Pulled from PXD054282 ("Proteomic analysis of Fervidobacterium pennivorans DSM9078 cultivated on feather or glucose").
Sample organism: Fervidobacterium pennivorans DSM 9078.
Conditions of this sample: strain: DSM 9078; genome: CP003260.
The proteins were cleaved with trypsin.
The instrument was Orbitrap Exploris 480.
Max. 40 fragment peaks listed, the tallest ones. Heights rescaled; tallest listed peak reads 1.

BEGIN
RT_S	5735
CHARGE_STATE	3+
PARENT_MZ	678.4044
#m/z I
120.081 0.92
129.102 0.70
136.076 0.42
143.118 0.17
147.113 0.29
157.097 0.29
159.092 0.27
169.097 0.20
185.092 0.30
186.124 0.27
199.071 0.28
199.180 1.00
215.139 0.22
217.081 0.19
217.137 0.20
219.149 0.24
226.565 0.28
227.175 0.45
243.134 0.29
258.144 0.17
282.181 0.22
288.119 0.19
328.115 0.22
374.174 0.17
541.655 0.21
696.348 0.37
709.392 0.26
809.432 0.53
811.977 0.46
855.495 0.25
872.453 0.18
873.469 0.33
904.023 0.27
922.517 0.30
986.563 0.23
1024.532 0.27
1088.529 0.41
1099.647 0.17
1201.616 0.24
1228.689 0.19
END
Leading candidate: ILPSPALLELLNDKLQQK
Conf.: very likely, 90%
Modified residues: none
Calculated mass: 2032.1932 Da
Precursor error: -0.9 ppm
Matched intensity: 35%
Bonds covered: 7 of 17
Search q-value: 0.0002
Source protein: N5-carboxyaminoimidazole ribonucleotide synthase (purK, H9UD54)
Location: 101-118
Protein's organism: Fervidobacterium pennivorans
Order not fixed by the main ion series: P5-L8, L11-Q17
Annotated peaks: [(129.102, "y1-H2O"), (147.113, "y1"), (199.180, "a2"), (227.175, "b2"), (258.144, "y2-NH3"), (282.181, "int PAL"), (811.977, "y14²⁺"), (855.495, "y15²⁺"), (904.023, "y16²⁺"), (986.563, "y8"), (1099.647, "y9"), (1228.689, "y10")]
Looks chimeric with: ATDFLLMATFAR, charge 2, m/z 678.85; its peaks: b3 288.119, y6 696.348, y7 809.432, y8 922.517